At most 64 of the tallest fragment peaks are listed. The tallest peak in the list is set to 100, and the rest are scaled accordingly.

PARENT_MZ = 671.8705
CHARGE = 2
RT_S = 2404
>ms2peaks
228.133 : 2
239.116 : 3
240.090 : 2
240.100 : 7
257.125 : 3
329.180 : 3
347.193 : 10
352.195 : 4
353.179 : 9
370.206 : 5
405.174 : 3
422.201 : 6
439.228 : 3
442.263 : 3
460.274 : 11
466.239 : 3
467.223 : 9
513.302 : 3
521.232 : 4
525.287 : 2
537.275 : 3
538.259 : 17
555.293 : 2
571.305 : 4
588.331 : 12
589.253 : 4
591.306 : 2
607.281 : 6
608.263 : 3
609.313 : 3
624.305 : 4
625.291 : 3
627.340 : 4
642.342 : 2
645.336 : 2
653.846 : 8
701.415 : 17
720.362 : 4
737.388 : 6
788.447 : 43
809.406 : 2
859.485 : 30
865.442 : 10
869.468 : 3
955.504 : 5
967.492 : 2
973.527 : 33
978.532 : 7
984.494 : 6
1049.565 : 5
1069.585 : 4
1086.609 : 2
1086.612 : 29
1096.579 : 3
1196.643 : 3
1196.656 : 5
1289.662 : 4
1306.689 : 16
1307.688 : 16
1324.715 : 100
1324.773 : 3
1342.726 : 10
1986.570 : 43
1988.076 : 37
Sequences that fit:
- QQLNASLQLAEK, 99%
Modifications: none | Share of listed intensity explained: 50% | From protein: Clusterin (CLU, P17697) | Measured neutral mass: 1341.726 Da
Fragment assignments: {"347.193": "y3", "460.274": "y4", "588.331": "y5", "701.415": "y6", "788.447": "y7", "859.485": "y8", "973.527": "y9", "1086.612": "y10", "257.125": "b2", "370.206": "b3", "329.180": "y3-H2O", "442.263": "y4-H2O", "571.305": "y5-NH3", "1069.585": "y10-NH3", "1196.656": "y11-H2O", "239.116": "b2-H2O", "240.100": "b2-NH3", "352.195": "b3-H2O", "353.179": "b3-NH3", "466.239": "b4-H2O", "467.223": "b4-NH3", "537.275": "b5-H2O", "538.259": "b5-NH3", "624.305": "b6-H2O", "625.291": "b6-NH3", "737.388": "b7-H2O", "865.442": "b8-H2O", "978.532": "b9-H2O", "1049.565": "b10-H2O", "1342.726": "precursor", "228.133": "int(LN)"}

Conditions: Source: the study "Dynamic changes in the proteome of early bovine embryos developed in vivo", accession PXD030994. Material from Bos taurus was analysed. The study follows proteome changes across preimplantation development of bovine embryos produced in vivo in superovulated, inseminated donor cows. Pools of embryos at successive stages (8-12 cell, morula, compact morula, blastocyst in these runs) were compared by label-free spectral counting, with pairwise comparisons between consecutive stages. Sample details: strain: Holstein (donor dams); material: pooled embryos; setting: developed in vivo; time: blastocyst. The protease here was trypsin. The instrument was timsTOF Pro.